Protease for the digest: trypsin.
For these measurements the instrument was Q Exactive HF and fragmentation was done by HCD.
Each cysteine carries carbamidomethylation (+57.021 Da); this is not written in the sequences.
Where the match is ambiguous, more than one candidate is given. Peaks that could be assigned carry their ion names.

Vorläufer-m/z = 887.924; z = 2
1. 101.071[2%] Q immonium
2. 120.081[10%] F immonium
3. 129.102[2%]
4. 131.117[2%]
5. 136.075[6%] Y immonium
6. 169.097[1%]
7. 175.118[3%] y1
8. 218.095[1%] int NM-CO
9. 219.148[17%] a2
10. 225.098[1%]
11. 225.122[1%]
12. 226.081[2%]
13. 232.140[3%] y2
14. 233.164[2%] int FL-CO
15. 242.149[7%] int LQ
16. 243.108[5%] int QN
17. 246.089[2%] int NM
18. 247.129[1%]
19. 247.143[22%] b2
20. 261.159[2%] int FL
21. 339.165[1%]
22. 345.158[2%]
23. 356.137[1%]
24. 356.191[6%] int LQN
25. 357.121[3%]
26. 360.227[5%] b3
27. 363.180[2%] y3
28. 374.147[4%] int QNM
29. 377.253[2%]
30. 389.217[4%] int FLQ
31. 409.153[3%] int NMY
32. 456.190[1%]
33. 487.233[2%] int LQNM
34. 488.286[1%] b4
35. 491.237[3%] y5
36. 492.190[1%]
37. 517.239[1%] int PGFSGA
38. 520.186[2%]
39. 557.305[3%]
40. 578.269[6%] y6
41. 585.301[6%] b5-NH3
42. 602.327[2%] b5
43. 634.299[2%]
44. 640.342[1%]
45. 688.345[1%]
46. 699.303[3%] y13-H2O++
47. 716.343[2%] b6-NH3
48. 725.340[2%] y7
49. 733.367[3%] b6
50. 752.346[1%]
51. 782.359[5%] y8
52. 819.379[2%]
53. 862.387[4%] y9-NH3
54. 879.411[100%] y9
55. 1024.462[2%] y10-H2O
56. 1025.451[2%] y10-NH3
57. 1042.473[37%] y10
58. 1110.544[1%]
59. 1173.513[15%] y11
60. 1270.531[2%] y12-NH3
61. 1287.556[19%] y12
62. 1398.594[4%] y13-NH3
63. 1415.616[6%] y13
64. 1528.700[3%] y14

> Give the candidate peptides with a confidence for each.
VFLQNMYPGFSGAMGR (0.99)

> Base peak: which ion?
The annotation at m/z 879.411 is y9, which stands for the last 9 residues (PGFSGAMGR), charge 1+.